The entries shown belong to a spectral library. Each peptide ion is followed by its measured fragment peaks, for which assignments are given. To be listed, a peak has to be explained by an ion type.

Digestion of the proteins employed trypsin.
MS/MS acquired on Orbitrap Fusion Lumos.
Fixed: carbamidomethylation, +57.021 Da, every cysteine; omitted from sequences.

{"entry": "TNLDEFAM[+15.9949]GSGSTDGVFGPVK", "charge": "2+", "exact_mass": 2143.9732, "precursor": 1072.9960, "data": {"129.101": [145, "y1-H2O+"],"147.113": [226, "y1+"],"200.140": [137, "int(NL-CO)"],"216.097": [999, "b2+"],"228.134": [343, "int(NL)"],"245.077": [180, "int(DE)"],"329.181": [258, "b3+"],"343.233": [323, "y3+"],"400.256": [876, "y4+"],"547.324": [939, "y5+"],"555.240": [209, "b5-H2O+"],"703.412": [871, "y7+"],"818.440": [238, "y8+"],"919.486": [201, "y9+"],"1063.525": [270, "y11+"],"1150.569": [276, "y12+"],"1207.607": [681, "y13+"],"1290.634": [361, "y14-CH4SO+"],"1425.675": [343, "y15+"]}}
Match probability: 0.99

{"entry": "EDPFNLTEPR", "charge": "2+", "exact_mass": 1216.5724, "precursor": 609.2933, "data": {"102.054": [23, "a1+"],"120.081": [118, "immonium F"],"175.119": [45, "y1+"],"200.139": [20, "int(NL-CO)"],"213.086": [22, "int(DP)"],"217.082": [63, "a2+"],"217.133": [361, "int(PF-CO)"],"227.066": [85, "b2-H2O+"],"228.133": [22, "int(NL)"],"245.076": [101, "b2+"],"245.128": [192, "int(PF)"],"255.145": [84, "y2-NH3+"],"262.118": [22, "int(FN)"],"272.171": [692, "y2+"],"324.118": [158, "b3-H2O+"],"342.129": [27, "b3+"],"359.170": [409, "int(PFN)"],"401.214": [113, "y3+"],"471.186": [31, "b4-H2O+"],"472.255": [54, "int(PFNL)"],"474.198": [16, "int(DPFN)"],"502.261": [690, "y4+"],"585.234": [21, "b5-H2O+"],"586.218": [30, "b5-NH3+"],"597.334": [18, "y5-H2O+"],"615.345": [410, "y5+"],"698.314": [34, "b6-H2O+"],"702.342": [18, "int(PFNLTE)"],"712.363": [96, "y6-NH3+"],"716.320": [20, "b6+"],"729.387": [999, "y6+"],"859.431": [74, "y7-NH3+"],"876.456": [494, "y7+"],"956.484": [138, "y8-NH3+"],"973.508": [827, "y8+"]}}
Match probability: 0.99

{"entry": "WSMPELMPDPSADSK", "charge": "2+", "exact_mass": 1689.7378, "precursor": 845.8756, "data": {"104.052": [105, "immonium M"],"129.102": [59, "y1-H2O+"],"147.112": [30, "y1+"],"159.078": [25, "int(SA)"],"159.091": [152, "immonium W"],"199.106": [84, "int(PE-CO)"],"213.085": [29, "int(PD)"],"227.102": [277, "int(PE)"],"234.144": [84, "y2+"],"246.123": [73, "a2+"],"256.106": [214, "b2-H2O+"],"274.119": [142, "b2+"],"340.186": [425, "int(PEL)"],"349.169": [47, "y3+"],"358.143": [125, "int(MPE)"],"371.155": [140, "int(DPSA)"],"387.148": [96, "b3-H2O+"],"405.156": [39, "b3+"],"420.208": [49, "y4+"],"458.187": [34, "int(PSADS)"],"471.224": [127, "int(MPEL)"],"583.234": [111, "int(PDPSAD)"],"586.275": [104, "y6-H2O+"],"604.291": [999, "y6+"],"643.802": [54, "y12++"],"683.301": [51, "int(PELMPD)"],"816.370": [770, "y8+"],"947.414": [207, "y9+"],"1060.490": [168, "y10+"],"1189.552": [43, "y11+"],"1286.592": [211, "y12+"]}}
Match probability: 0.99

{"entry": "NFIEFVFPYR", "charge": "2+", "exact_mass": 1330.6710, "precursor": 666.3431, "data": {"120.081": [166, "immonium F"],"136.075": [16, "immonium Y"],"175.118": [88, "y1+"],"215.138": [40, "int(IE-CO)"],"219.149": [22, "int(FV-CO)"],"233.127": [13, "int(PY-CO)"],"233.165": [50, "int(FI-CO)"],"234.123": [715, "a2+"],"243.132": [61, "int(IE)"],"245.091": [25, "b2-NH3+"],"247.142": [18, "int(FV)"],"261.124": [26, "int(PY)"],"261.158": [21, "int(FI)"],"262.118": [342, "b2+"],"277.116": [21, "int(EF)"],"357.190": [41, "b3-H2O+"],"358.176": [55, "b3-NH3+"],"375.202": [272, "b3+"],"390.201": [57, "int(FIE)"],"418.207": [165, "y3-NH3+"],"435.235": [225, "y3+"],"504.243": [36, "b4+"],"565.274": [63, "y4-NH3+"],"582.302": [351, "y4+"],"681.371": [234, "y5+"],"828.437": [559, "y6+"],"939.464": [86, "y7-H2O+"],"957.480": [999, "y7+"],"1070.565": [626, "y8+"]}}
Match probability: 0.99